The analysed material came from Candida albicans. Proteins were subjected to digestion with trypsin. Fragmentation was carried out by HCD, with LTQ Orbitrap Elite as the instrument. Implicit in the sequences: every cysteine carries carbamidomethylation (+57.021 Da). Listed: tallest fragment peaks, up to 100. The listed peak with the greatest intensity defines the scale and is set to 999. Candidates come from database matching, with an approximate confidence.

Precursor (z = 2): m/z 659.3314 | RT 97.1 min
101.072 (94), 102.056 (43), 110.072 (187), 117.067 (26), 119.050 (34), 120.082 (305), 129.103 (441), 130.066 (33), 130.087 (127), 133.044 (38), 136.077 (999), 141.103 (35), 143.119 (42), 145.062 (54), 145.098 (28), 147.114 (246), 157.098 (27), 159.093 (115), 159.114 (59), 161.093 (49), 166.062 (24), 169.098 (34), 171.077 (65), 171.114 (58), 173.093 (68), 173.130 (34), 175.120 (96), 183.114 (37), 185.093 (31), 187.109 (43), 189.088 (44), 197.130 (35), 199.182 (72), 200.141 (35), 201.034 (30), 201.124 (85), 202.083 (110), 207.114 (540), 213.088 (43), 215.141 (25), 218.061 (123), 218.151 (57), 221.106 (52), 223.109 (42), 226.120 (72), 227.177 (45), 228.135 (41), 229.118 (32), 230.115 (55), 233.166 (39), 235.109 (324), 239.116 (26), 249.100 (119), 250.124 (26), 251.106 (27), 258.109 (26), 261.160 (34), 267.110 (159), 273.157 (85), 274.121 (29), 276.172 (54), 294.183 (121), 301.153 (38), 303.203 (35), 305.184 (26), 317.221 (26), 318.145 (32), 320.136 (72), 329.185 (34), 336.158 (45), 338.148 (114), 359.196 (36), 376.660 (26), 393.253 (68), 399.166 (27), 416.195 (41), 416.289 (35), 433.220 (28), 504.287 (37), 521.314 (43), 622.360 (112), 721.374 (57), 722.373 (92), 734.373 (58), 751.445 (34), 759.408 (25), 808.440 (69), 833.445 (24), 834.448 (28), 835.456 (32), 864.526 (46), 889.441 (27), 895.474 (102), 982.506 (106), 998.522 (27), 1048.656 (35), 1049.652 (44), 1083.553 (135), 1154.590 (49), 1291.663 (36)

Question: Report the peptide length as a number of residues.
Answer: It contains 11 residues.

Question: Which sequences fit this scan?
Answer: YATSSWTQVFK
Estimated confidence: 0.99
Other contenders: -

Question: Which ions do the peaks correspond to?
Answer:
- y1, 147.114
- y2, 294.183
- y3, 393.253
- y4, 521.314
- y5, 622.360
- y6, 808.440
- y7, 895.474
- y8, 982.506
- y9, 1083.553
- y10, 1154.590
- b2, 235.109
- b3, 336.158
- y1-H2O, 129.103
- y1-NH3, 130.087
- y2-H2O, 276.172
- y4-NH3, 504.287
- b3-H2O, 318.145
- a2, 207.114
- int(AT-CO), 145.098
- int(TS-CO), 161.093
- int(TS-H2O), 171.077
- int(AT), 173.093
- int(TS), 189.088
- int(QV-CO), 200.141
- int(QV), 228.135
- int(TQ), 230.115
- int(SW), 274.121
- int(TQV), 329.185
- int(WTQ), 416.195
- immonium Q, 101.072
- immonium F, 120.082
- immonium Y, 136.077
- immonium W, 159.093
Probably co-isolated: EHALLAYTLGVK/2 at m/z 657.88, with b2 267.110, y3 303.203, b3 338.148, y4 416.289, y7 751.445, y8 864.526